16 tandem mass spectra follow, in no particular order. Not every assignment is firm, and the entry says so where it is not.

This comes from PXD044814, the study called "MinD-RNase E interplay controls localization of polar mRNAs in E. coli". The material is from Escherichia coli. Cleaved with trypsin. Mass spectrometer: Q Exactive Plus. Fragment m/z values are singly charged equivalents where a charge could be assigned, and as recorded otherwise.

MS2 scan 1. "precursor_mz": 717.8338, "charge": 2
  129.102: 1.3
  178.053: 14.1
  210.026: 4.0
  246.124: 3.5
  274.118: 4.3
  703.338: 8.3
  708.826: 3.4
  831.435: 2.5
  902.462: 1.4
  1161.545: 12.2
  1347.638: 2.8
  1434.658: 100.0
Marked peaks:
y7: 703.34
y8: 831.44
y9: 902.46
y12: 1161.55
y13: 1347.64
b2: 274.12
a2: 246.12
precursor-H2O++: 708.83
precursor: 1434.66
Proposed peptide: SWGSDAKGEAEAAR (90%)

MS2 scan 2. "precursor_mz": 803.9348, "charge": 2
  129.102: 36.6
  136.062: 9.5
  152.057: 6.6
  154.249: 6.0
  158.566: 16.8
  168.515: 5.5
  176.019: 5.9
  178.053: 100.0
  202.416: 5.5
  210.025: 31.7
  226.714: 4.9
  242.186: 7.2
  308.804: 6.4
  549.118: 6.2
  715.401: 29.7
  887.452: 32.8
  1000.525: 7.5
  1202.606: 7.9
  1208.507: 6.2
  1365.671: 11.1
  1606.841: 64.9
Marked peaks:
y7: 715.40
y9: 887.45
y10: 1000.53
y12: 1202.61
y13: 1365.67
b2: 242.19
precursor: 1606.84
Proposed peptide: IKYAMIGDPTGALTR (90%)

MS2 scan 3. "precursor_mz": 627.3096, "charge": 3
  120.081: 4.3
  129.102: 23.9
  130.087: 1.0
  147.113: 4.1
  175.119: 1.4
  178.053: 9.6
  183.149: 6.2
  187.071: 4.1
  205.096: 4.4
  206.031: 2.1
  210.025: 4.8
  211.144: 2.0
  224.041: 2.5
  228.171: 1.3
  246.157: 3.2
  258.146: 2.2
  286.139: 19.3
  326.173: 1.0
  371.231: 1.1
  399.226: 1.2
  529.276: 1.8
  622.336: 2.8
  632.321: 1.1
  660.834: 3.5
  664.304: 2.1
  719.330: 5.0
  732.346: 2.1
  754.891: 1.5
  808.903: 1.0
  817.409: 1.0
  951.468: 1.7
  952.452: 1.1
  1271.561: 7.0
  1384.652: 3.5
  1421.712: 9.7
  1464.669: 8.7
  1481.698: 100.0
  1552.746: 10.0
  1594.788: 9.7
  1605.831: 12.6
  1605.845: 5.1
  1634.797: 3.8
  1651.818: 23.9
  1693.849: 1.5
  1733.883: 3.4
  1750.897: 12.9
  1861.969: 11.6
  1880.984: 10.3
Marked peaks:
y1: 175.12
y2: 246.16
y6: 719.33
y11: 1271.56
y12: 1384.65
y13: 1481.70
y14: 1594.79
y15: 1693.85
b2: 187.07
b3: 286.14
b4: 399.23
b15: 1634.80
y13-NH3: 1464.67
y13-H2O++: 732.35
a3: 258.15
a4: 371.23
internal-LP-CO: 183.15
internal-LP: 211.14
internal-PLD: 326.17
internal-PLDSNH: 664.30
Proposed peptide: ADVLPLDSNHVNTEEAR (99%)

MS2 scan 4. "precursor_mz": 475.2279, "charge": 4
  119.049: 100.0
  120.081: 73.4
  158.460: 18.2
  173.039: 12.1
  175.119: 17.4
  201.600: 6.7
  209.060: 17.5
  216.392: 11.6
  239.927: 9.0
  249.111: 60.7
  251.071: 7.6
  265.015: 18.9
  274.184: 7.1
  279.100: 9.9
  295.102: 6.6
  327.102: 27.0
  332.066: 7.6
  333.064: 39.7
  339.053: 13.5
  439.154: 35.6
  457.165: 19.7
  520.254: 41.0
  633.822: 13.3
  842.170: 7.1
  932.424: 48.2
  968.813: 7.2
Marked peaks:
y1: 175.12
y2: 274.18
y4: 520.25
b8: 932.42
Imm-F: 120.08
Proposed peptide: FKDHDFAAIADFDMVR (90%)

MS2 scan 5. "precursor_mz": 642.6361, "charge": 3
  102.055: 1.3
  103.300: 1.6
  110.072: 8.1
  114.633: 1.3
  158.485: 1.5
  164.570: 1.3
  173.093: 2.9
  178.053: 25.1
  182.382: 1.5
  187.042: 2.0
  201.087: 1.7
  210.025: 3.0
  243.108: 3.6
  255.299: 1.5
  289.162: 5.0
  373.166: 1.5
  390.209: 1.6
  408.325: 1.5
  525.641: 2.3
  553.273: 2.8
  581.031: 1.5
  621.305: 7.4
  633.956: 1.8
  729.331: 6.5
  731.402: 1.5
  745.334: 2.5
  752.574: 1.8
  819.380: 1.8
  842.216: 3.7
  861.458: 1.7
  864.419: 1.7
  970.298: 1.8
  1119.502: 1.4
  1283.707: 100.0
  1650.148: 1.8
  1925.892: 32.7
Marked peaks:
y2: 289.16
y6: 745.33
y6++: 373.17
b14++: 819.38
precursor-CH4SO+++: 621.31
precursor: 1925.89
Imm-E: 102.06
Imm-H: 110.07
Proposed peptide: RMEAINESLHPPM[+15.9949]DNR (45%) or RM[+15.9949]EAINESLHPPMDNR (15%)

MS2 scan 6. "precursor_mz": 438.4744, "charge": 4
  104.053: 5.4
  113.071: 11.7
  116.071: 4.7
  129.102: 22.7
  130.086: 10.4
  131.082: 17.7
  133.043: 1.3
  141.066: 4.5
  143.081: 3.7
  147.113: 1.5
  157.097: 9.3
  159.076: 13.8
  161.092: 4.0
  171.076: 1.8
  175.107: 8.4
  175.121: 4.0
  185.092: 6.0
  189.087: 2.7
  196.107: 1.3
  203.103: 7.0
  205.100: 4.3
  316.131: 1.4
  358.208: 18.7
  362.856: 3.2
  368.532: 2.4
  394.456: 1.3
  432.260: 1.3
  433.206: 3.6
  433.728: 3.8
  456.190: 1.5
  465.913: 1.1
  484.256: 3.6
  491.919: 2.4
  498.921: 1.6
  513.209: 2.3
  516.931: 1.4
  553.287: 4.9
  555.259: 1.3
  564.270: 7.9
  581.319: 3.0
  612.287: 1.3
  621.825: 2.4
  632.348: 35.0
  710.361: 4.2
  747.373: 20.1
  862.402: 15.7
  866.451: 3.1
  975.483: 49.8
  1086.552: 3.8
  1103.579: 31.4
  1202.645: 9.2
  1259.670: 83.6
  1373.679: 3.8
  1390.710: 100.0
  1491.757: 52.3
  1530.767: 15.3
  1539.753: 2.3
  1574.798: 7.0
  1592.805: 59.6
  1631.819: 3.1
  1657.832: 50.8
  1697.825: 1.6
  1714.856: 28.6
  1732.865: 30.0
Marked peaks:
y1: 175.12
y5: 632.35
y6: 747.37
y7: 862.40
y8: 975.48
y9: 1103.58
y9+++: 368.53
y10: 1202.65
y11: 1259.67
y12: 1390.71
y13: 1491.76
y14: 1592.81
b2: 159.08
y9-NH3: 1086.55
y11-NH3++: 621.83
y12-NH3: 1373.68
y14-H2O: 1574.80
b2-H2O: 141.07
a2: 131.08
internal-GV-CO: 129.10
internal-GV: 157.10
internal-TT-CO: 175.11
internal-TT-H2O: 185.09
internal-TT: 203.10
Imm-M: 104.05
Proposed peptide: GTTTMGVKLDDATRER (99%)

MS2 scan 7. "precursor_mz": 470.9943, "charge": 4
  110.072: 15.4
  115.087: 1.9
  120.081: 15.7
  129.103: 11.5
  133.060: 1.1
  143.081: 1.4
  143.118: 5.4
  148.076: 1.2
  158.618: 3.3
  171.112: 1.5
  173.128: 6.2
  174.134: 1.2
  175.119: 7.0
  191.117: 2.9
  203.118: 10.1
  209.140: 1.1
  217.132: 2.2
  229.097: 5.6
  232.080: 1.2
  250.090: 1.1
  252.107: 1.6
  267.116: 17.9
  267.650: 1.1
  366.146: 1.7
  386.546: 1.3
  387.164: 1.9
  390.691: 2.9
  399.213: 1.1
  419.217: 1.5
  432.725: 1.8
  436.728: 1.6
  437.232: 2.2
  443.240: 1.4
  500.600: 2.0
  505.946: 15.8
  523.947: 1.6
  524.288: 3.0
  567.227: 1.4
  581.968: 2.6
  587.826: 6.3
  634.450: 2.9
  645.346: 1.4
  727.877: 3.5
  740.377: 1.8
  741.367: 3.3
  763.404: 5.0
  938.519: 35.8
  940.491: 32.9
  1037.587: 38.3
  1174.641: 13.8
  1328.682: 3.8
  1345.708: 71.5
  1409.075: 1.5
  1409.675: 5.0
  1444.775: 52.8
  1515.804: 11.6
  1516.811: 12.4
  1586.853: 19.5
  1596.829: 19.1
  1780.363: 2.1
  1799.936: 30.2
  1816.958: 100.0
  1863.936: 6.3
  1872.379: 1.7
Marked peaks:
y1: 175.12
y7: 938.52
y8: 1037.59
y9: 1174.64
y9++: 587.83
y11: 1345.71
y12: 1444.78
y13: 1515.80
y13+++: 505.95
y14: 1586.85
b3: 366.15
y3-NH3: 443.24
y11-NH3: 1328.68
a2: 267.12
internal-AA-CO: 115.09
internal-AA: 143.08
internal-AV-CO: 143.12
internal-AV: 171.11
internal-NH: 252.11
Imm-H: 110.07
Imm-F: 120.08
y13 M+1: 1516.81
Proposed peptide: M[+15.9949]FAAVGNHVVELHRER (99%)

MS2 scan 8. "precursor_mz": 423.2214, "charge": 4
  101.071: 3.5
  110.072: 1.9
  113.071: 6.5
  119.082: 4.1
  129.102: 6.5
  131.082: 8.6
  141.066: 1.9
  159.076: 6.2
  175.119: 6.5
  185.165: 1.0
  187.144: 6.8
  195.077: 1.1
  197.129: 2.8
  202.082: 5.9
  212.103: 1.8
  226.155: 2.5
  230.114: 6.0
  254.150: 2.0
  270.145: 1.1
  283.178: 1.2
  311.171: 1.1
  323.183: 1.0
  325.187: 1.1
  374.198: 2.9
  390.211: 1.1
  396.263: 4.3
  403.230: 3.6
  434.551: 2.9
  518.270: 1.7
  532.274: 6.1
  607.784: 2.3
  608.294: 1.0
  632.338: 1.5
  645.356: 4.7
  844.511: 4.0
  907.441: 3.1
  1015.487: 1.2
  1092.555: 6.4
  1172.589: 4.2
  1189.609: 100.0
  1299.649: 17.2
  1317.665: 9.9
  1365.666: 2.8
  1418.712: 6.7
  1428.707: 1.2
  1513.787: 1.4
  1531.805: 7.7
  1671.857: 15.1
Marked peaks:
y1: 175.12
y7: 907.44
y8++: 518.27
y9: 1092.56
y10: 1189.61
y11: 1317.67
y12: 1418.71
y13: 1531.81
b2: 159.08
y10-NH3: 1172.59
y11-H2O: 1299.65
y13-H2O: 1513.79
b2-H2O: 141.07
b3-H2O: 254.15
b11-H2O++: 532.27
a2: 131.08
internal-NS: 202.08
internal-TQ-H2O: 212.10
internal-TQ: 230.11
internal-PGK: 283.18
Imm-Q: 101.07
Proposed peptide: GTLTQPGKNSPYRDR (99%)

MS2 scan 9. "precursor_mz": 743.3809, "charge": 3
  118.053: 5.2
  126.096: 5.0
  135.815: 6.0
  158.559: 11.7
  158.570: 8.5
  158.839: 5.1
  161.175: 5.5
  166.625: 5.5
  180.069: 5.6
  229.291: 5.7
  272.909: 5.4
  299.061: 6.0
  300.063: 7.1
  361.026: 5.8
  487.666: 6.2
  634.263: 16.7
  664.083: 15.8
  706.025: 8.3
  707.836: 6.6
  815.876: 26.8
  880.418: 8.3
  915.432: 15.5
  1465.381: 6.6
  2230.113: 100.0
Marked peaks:
y12++: 707.84
y14++: 815.88
y16++: 915.43
Proposed peptide: LSVVAKSEPQDEQSRSQSPR (60%)

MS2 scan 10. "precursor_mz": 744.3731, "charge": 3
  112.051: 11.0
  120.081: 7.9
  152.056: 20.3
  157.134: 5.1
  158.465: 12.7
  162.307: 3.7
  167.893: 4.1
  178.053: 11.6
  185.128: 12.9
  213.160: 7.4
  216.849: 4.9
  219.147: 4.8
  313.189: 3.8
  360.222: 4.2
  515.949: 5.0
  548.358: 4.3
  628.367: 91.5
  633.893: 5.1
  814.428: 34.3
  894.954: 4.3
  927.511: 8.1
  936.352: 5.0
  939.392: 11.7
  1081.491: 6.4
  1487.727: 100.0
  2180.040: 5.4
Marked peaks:
y6: 628.37
y8: 814.43
y9: 927.51
b2: 185.13
b4: 313.19
a2: 157.13
Proposed peptide: IAAGDTSNLGDTSTLADPGVVEK (60%)

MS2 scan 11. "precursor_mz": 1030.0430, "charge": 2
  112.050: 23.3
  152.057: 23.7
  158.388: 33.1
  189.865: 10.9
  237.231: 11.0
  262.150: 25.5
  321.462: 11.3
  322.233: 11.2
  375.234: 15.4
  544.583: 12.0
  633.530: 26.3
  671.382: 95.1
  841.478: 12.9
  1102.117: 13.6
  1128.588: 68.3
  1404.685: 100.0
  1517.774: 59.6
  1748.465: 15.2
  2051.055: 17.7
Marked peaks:
y2: 262.15
y3: 375.23
y6: 671.38
y8: 841.48
y11: 1128.59
y13: 1404.69
y14: 1517.77
Proposed peptide: VAGQSVIFEGTEGLPAQISR (90%)

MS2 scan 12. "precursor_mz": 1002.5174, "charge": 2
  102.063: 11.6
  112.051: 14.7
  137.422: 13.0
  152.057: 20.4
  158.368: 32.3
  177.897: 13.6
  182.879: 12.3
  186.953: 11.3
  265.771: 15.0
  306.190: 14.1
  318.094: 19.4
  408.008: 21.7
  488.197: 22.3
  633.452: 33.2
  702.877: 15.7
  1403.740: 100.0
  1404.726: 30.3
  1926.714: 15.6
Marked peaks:
y13: 1403.74
b3: 318.09
b5: 488.20
Proposed peptide: SDDVALPLEFTDAAANKVK (60%)

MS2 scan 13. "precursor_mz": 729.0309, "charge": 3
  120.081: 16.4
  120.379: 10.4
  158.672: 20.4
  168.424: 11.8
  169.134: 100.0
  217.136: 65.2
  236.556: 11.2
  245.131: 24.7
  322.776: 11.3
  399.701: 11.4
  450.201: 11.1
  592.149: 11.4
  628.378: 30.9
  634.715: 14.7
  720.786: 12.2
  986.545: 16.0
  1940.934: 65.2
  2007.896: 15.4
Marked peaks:
y5: 628.38
y8: 986.55
y16: 1940.93
b2: 245.13
a2: 217.14
Imm-F: 120.08
Proposed peptide: LMTEFNYNSVMQVPRVEK (60%)

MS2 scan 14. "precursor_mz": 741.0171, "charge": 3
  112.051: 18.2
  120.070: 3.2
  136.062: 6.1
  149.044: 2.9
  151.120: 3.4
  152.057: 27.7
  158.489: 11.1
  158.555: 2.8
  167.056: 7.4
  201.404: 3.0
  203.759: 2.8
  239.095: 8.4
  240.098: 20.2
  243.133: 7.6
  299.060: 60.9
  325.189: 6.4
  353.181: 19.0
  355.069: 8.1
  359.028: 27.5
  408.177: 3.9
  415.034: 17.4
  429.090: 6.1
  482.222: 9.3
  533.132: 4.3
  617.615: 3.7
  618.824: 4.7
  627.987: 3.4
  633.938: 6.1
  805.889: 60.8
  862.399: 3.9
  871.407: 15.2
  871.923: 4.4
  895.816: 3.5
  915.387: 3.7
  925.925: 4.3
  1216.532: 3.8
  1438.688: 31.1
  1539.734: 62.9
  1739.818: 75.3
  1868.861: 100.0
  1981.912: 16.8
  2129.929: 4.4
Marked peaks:
y9++: 618.82
y11: 1438.69
y12: 1539.73
y13++: 805.89
y14: 1739.82
y15: 1868.86
b2: 240.10
b3: 353.18
b4: 482.22
y15-H2O++: 925.93
a3: 325.19
internal-IE: 243.13
Proposed peptide: [-17.0265]-QQIEEATSDYDREKLQER (90%)

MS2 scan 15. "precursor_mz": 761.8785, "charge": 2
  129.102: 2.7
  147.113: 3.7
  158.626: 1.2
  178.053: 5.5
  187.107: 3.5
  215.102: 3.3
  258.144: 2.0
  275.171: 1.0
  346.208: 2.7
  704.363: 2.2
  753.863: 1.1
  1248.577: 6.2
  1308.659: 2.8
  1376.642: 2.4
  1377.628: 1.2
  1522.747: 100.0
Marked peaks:
y1: 147.11
y2: 275.17
y3: 346.21
y12: 1308.66
y13++: 704.36
b2: 215.10
b12: 1248.58
b13: 1376.64
y1-H2O: 129.10
a2: 187.11
a3: 258.14
precursor: 1522.75
Proposed peptide: DVAESDRGFSLAQK (90%)

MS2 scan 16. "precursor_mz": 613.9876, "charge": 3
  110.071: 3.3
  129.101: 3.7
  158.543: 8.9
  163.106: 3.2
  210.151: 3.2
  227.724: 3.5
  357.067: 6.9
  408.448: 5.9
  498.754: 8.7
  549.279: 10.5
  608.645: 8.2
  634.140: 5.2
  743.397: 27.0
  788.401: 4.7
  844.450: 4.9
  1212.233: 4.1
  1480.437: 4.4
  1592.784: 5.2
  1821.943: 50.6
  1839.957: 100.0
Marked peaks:
y6: 743.40
y7: 844.45
b7: 788.40
b9++: 498.75
b10++: 549.28
Imm-H: 110.07
Proposed peptide: IRTQMSAAHTPEQITR (60%)